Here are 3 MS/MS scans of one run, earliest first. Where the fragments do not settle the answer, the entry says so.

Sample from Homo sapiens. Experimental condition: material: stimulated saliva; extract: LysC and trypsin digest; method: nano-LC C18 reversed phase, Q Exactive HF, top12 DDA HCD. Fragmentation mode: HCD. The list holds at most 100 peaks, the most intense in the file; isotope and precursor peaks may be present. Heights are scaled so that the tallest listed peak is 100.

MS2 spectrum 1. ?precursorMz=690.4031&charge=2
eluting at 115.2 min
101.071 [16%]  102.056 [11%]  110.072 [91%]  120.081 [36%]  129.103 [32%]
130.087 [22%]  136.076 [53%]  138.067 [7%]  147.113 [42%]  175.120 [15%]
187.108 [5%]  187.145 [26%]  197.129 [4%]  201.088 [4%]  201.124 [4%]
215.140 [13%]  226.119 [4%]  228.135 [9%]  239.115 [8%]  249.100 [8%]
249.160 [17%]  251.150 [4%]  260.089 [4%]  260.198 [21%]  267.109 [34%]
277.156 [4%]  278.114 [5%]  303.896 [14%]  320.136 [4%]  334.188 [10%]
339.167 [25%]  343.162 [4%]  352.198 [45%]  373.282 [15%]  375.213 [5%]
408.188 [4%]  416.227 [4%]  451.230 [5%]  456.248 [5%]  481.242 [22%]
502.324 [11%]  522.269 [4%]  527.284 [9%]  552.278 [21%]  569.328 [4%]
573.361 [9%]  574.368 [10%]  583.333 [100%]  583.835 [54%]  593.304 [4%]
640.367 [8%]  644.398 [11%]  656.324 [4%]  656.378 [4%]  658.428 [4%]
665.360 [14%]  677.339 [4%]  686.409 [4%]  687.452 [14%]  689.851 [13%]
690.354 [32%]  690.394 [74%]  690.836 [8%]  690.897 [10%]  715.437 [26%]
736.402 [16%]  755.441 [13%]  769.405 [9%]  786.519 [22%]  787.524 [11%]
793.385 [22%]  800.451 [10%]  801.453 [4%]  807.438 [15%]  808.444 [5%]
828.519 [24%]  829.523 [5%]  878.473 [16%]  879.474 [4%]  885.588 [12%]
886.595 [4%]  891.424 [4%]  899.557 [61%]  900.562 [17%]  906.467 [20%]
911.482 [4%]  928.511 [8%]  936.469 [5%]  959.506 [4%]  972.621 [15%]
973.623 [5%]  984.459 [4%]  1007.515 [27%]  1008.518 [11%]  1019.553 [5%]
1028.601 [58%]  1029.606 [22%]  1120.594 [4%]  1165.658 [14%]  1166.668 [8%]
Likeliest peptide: TLHEALAAAELLK [very strong]
Fragment annotation:
y(1)+: 147.11
y(2)+: 260.20
y(3)+: 373.28
y(4)+: 502.32
y(5)+: 573.36
y(6)+: 644.40
y(7)+: 715.44
y(8)+: 828.52
y(9)+: 899.56
y(10)+: 1028.60
y(11)+: 1165.66
y(11)++: 583.33
b(2)+: 215.14
b(3)+: 352.20
b(4)+: 481.24
b(5)+: 552.28
b(6)+: 665.36
b(7)+: 736.40
b(8)+: 807.44
b(9)+: 878.47
b(10)+: 1007.52
b(11)+: 1120.59
y(1)-H2O+: 129.10
y(1)-NH3+: 130.09
b(2)-H2O+: 197.13
b(3)-H2O+: 334.19
a(2)+: 187.15
prec++: 690.39
internal EA: 201.09
internal HE-CO: 239.12
internal HE-H2O: 249.10
internal LH: 251.15
internal HE: 267.11
internal AAAE: 343.16
internal LHEA: 451.23
imm(E): 102.06
imm(H): 110.07
y(11)++ isotope: 583.84
prec++ isotope: 690.90
b(8)+ isotope: 808.44
y(8)+ isotope: 829.52
b(9)+ isotope: 879.47
y(9)+ isotope: 900.56
b(10)+ isotope: 1008.52
y(10)+ isotope: 1029.61
y(11)+ isotope: 1166.67

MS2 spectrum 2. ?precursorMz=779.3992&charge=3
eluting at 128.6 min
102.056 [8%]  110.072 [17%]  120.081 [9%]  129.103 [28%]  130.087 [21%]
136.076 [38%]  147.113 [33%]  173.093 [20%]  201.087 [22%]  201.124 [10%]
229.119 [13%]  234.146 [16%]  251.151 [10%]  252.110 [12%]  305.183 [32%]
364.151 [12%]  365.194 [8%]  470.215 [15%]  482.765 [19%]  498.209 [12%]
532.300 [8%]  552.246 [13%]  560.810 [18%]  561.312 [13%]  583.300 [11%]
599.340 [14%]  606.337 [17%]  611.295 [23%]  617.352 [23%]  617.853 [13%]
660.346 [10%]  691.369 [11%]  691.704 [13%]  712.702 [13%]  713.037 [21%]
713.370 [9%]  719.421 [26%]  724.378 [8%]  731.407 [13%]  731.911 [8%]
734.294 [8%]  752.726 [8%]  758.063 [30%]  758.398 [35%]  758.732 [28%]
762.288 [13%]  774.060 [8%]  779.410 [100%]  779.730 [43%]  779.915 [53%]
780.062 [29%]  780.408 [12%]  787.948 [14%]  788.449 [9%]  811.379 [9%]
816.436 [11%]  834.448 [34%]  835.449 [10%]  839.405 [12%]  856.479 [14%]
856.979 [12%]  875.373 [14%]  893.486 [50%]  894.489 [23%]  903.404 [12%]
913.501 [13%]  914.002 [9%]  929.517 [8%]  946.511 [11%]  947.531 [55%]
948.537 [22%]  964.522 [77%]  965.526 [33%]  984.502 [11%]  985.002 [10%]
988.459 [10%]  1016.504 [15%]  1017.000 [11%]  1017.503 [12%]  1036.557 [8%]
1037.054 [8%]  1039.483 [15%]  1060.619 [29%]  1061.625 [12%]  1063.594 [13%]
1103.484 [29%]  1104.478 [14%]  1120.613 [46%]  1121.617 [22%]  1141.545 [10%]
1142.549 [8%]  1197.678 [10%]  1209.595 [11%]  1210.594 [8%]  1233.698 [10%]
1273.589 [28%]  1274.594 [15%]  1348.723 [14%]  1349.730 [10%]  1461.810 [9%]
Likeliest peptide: AEYM[Oxidation]NHLIDIGVAGFRIDASK [weak]; or AEYM[Oxidation]NHLIDIGVAGFRLDASK [weak]
Leucine and isoleucine cannot be told apart here.
Fragment annotation, taking the likeliest candidate:
y(1)+: 147.11
y(2)+: 234.15
y(3)+: 305.18
y(8)+: 893.49
y(9)+: 964.52
y(9)++: 482.77
y(10)+: 1063.59
y(10)++: 532.30
y(11)+: 1120.61
y(11)++: 560.81
y(12)+: 1233.70
y(12)++: 617.35
y(13)+: 1348.72
y(14)+: 1461.81
y(14)++: 731.41
y(15)++: 787.95
y(16)++: 856.48
y(17)++: 913.50
y(19)+++: 712.70
b(2)+: 201.09
b(3)+: 364.15
b(6)+: 762.29
b(7)+: 875.37
b(8)+: 988.46
b(9)+: 1103.48
b(9)++: 552.25
b(11)+: 1273.59
b(18)++: 1016.50
y(1)-H2O+: 129.10
y(1)-NH3+: 130.09
y(9)-H2O+: 946.51
b(7)-CH4SO+: 811.38
b(9)-CH4SO+: 1039.48
b(11)-CH4SO+: 1209.60
a(2)+: 173.09
a(6)+: 734.29
prec-CH4SO+++: 758.06
internal ID-CO: 201.12
internal ID: 229.12
internal HL: 251.15
internal NH: 252.11
internal NHL: 365.19
imm(E): 102.06
imm(H): 110.07
imm(F): 120.08
imm(Y): 136.08
y(11)++ isotope: 561.31
y(12)++ isotope: 617.85
y(19)+++ isotope: 713.04
y(19)+++ 2nd isotope: 713.37
y(14)++ isotope: 731.91
prec-CH4SO+++ isotope: 758.40
prec-CH4SO+++ 2nd isotope: 758.73
y(15)++ isotope: 788.45
y(16)++ isotope: 856.98
y(8)+ isotope: 894.49
y(17)++ isotope: 914.00
y(9)+ isotope: 965.53
b(18)++ isotope: 1017.00
b(18)++ 2nd isotope: 1017.50
b(9)+ isotope: 1104.48
y(11)+ isotope: 1121.62
b(11)-CH4SO+ isotope: 1210.59
b(11)+ isotope: 1274.59
y(13)+ isotope: 1349.73

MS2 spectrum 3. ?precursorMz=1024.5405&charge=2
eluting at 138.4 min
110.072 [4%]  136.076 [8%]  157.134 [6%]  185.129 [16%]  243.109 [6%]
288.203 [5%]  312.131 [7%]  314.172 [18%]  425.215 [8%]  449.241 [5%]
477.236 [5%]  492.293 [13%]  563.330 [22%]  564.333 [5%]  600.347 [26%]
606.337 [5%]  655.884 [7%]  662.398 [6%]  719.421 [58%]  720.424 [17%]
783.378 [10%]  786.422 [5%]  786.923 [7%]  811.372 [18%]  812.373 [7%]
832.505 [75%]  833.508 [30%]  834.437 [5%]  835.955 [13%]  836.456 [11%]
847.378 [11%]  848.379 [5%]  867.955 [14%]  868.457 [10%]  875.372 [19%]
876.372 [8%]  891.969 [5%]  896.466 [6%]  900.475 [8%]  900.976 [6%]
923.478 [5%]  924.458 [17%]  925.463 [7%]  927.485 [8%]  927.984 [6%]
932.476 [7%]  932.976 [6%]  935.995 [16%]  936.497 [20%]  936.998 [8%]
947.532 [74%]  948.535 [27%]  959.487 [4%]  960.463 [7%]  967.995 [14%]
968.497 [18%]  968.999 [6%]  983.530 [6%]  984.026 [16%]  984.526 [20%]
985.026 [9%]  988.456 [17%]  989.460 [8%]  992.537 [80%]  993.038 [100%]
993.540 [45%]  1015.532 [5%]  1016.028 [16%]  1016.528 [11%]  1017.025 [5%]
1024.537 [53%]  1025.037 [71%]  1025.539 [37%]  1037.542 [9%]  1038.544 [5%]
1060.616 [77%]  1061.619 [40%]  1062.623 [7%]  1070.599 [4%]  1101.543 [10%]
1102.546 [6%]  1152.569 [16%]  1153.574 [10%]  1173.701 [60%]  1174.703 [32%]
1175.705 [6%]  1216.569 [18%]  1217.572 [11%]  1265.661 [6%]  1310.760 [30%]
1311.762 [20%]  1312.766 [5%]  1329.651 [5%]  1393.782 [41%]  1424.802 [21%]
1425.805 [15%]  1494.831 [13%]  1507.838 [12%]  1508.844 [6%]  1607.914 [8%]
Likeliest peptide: IAEYM[Oxidation]NHLIDIGVAGFRI [weak]; or IAEYM[Oxidation]NHLIDIGVAGFRL [weak]
Leucine and isoleucine cannot be told apart here.
Fragment annotation, taking the likeliest candidate:
y(2)+: 288.20
y(4)+: 492.29
y(5)+: 563.33
y(6)+: 662.40
y(7)+: 719.42
y(8)+: 832.51
y(9)+: 947.53
y(10)+: 1060.62
y(11)+: 1173.70
y(12)+: 1310.76
y(12)++: 655.88
y(13)+: 1424.80
y(14)++: 786.42
y(15)++: 867.96
y(16)++: 932.48
y(17)++: 968.00
b(2)+: 185.13
b(3)+: 314.17
b(4)+: 477.24
b(7)+: 875.37
b(8)+: 988.46
b(9)+: 1101.54
b(10)+: 1216.57
b(11)+: 1329.65
y(14)-CH4SO+: 1507.84
y(15)-CH4SO++: 835.96
y(16)-CH4SO++: 900.48
y(16)-H2O++: 923.48
y(17)-CH4SO++: 936.00
b(7)-CH4SO+: 811.37
b(8)-CH4SO+: 924.46
b(9)-CH4SO+: 1037.54
b(10)-CH4SO+: 1152.57
b(11)-CH4SO+: 1265.66
a(2)+: 157.13
a(4)+: 449.24
a(7)+: 847.38
a(8)+: 960.46
prec-CH4SO++: 992.54
prec-H2O++: 1015.53
prec-NH3++: 1016.03
prec++: 1024.54
imm(H): 110.07
imm(Y): 136.08
y(5)+ isotope: 564.33
y(7)+ isotope: 720.42
y(14)++ isotope: 786.92
b(7)-CH4SO+ isotope: 812.37
y(8)+ isotope: 833.51
y(15)-CH4SO++ isotope: 836.46
a(7)+ isotope: 848.38
y(15)++ isotope: 868.46
b(7)+ isotope: 876.37
y(16)-CH4SO++ isotope: 900.98
b(8)-CH4SO+ isotope: 925.46
y(16)++ isotope: 932.98
y(17)-CH4SO++ isotope: 936.50
y(17)-CH4SO++ 2nd isotope: 937.00
y(9)+ isotope: 948.54
y(17)++ isotope: 968.50
y(17)++ 2nd isotope: 969.00
b(8)+ isotope: 989.46
prec-CH4SO++ isotope: 993.04
prec-CH4SO++ 2nd isotope: 993.54
prec-NH3++ isotope: 1016.53
prec-NH3++ 2nd isotope: 1017.03
prec++ isotope: 1025.04
prec++ 2nd isotope: 1025.54
b(9)-CH4SO+ isotope: 1038.54
y(10)+ isotope: 1061.62
y(10)+ 2nd isotope: 1062.62
b(9)+ isotope: 1102.55
b(10)-CH4SO+ isotope: 1153.57
y(11)+ isotope: 1174.70
y(11)+ 2nd isotope: 1175.71
b(10)+ isotope: 1217.57
y(12)+ isotope: 1311.76
y(12)+ 2nd isotope: 1312.77
y(13)+ isotope: 1425.81
y(14)-CH4SO+ isotope: 1508.84